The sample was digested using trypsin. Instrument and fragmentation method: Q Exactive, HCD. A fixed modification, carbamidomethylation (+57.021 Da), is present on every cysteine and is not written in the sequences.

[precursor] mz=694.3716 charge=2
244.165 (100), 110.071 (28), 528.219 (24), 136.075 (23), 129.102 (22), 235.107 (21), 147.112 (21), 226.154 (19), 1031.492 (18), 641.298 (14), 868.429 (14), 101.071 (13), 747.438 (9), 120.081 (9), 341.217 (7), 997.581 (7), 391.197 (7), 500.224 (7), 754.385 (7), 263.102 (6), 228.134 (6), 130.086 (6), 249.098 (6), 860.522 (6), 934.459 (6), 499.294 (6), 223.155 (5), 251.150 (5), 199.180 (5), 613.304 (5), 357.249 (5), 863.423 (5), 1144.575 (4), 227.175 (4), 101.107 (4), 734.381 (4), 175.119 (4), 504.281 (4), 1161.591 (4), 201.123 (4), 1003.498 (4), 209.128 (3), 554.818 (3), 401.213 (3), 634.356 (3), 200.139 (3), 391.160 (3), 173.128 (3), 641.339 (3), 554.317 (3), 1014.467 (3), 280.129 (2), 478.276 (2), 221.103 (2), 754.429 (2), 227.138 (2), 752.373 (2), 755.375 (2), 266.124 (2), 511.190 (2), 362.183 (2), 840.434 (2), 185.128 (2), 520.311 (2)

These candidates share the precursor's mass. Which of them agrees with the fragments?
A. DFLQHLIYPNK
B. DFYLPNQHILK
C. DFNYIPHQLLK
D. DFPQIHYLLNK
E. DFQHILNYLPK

Select E (DFQHILNYLPK).

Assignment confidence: very high
Peak identities:
101.071 → immonium Q
101.107 → immonium K
110.071 → immonium H
120.081 → immonium F
129.102 → y1-H2O
130.086 → y1-NH3
136.075 → immonium Y
147.112 → y1
199.180 → internal-IL-CO
200.139 → internal-LN-CO
223.155 → internal-HI-CO
226.154 → y2-H2O
227.138 → y2-NH3
227.175 → internal-IL
228.134 → internal-LN
235.107 → a2
244.165 → y2
251.150 → internal-HI
263.102 → b2
266.124 → internal-QH
341.217 → internal-ILN
357.249 → y3
391.160 → b3
391.197 → internal-LNY
478.276 → internal-HILN
499.294 → y8^2+
500.224 → a4
504.281 → internal-ILNY
511.190 → b4-NH3
520.311 → y4
528.219 → b4
613.304 → a5
634.356 → y5
641.298 → b5
747.438 → y6
754.385 → b6
840.434 → a7
860.522 → y7
868.429 → b7
997.581 → y8
1003.498 → a8
1014.467 → b8-NH3
1031.492 → b8
1144.575 → b9